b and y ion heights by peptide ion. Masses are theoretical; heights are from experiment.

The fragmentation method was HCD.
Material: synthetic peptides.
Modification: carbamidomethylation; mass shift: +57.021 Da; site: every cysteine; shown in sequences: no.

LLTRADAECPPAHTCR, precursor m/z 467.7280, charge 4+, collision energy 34
(175.119 60) [y1]
(227.175 70) [b2]
(287.132 160) [y4^2+]
(322.650 70) [y5^2+]
(335.150 50) [y2]
(371.177 310) [y6^2+]
(419.703 999) [y7^2+]
(436.197 220) [y3]
(499.718 80) [y8^2+]
(514.230 20) [y13^3+]
(547.912 430) [y14^3+]
(573.256 330) [y4]
(585.607 270) [y15^3+]
(599.758 20) [y10^2+]
(644.293 719) [y5]
(670.388 80) [b6]
(692.790 10) [y12^2+]
(741.346 959) [y6]
(821.365 50) [y14^2+]
(838.399 490) [y7]
(870.468 80) [b8]
(998.430 30) [y8]

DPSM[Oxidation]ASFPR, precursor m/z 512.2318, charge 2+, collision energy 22
(175.119 50) [y1]
(213.087 280) [b2]
(272.172 629) [y2]
(300.119 240) [b3]
(362.676 50) [y6^2+]
(406.192 619) [y7^2+]
(419.240 410) [y3]
(447.154 330) [b4]
(454.718 909) [y8^2+]
(506.272 709) [y4]
(518.192 350) [b5]
(577.309 999) [y5]
(605.224 200) [b6]
(724.345 370) [y6]
(752.292 160) [b7]
(811.377 589) [y7]

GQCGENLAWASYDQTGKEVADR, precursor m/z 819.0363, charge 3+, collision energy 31
(175.119 769) [y1]
(186.087 729) [b2]
(290.146 110) [y2]
(346.118 370) [b3]
(361.183 310) [y3]
(438.233 50) [y8^2+]
(460.251 330) [y4]
(532.182 60) [b5]
(559.775 100) [y10^2+]
(589.294 360) [y5]
(641.307 120) [y11^2+]
(684.823 609) [y12^2+]
(717.389 110) [y6]
(720.342 799) [y13^2+]
(774.410 470) [y7]
(813.381 999) [y14^2+]
(848.900 899) [y15^2+]
(875.458 380) [y8]
(905.442 250) [y16^2+]
(962.463 300) [y17^2+]
(1003.517 430) [y9]
(1026.985 120) [y18^2+]
(1055.495 290) [y19^2+]
(1118.544 410) [y10]
(1281.607 260) [y11]
(1368.639 539) [y12]
(1439.676 500) [y13]
(1625.755 180) [y14]
(1696.792 110) [y15]

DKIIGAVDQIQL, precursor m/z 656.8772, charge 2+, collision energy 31
(132.102 114) [y1]
(244.129 216) [b2]
(260.160 477) [y2]
(349.216 23) [b7^2+]
(357.213 352) [b3]
(373.245 79) [y3]
(406.729 79) [b8^2+]
(470.297 465) [b4]
(470.759 68) [b9^2+]
(501.303 23) [y4]
(527.319 102) [b5]
(598.356 352) [b6]
(599.364 45) [y11^2+]
(697.424 477) [b7]
(812.451 284) [b8]
(843.457 23) [y8]
(940.510 999) [b9]
(1053.594 409) [b10]
(1181.652 57) [b11]

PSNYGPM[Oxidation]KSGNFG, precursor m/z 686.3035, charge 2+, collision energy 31
(185.092 460) [b2]
(223.108 579) [y2]
(299.135 999) [b3]
(337.151 90) [y3]
(427.197 70) [y8^2+]
(462.198 450) [b4]
(481.204 90) [y5]
(518.232 130) [b10^2+]
(519.220 190) [b5]
(537.240 140) [y10^2+]
(575.253 360) [b11^2+]
(609.299 240) [y6]
(648.788 230) [b12^2+]
(763.308 120) [b7]
(853.387 619) [y8]
(891.403 120) [b8]
(910.409 939) [y9]
(1035.456 70) [b10]
(1073.472 320) [y10]
(1149.499 160) [b11]
(1187.515 150) [y11]
(1274.547 270) [y12]

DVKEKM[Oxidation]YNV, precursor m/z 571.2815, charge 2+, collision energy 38
(118.086 222) [y1]
(215.103 999) [b2]
(232.129 555) [y2]
(343.198 111) [b3]
(374.189 222) [b6^2+]
(395.193 111) [y3]
(455.721 278) [b7^2+]
(464.234 333) [y7^2+]
(472.240 611) [b4]
(600.335 222) [b5]
(670.323 222) [y5]
(747.371 444) [b6]
(799.365 389) [y6]
(910.434 333) [b7]
(927.460 389) [y7]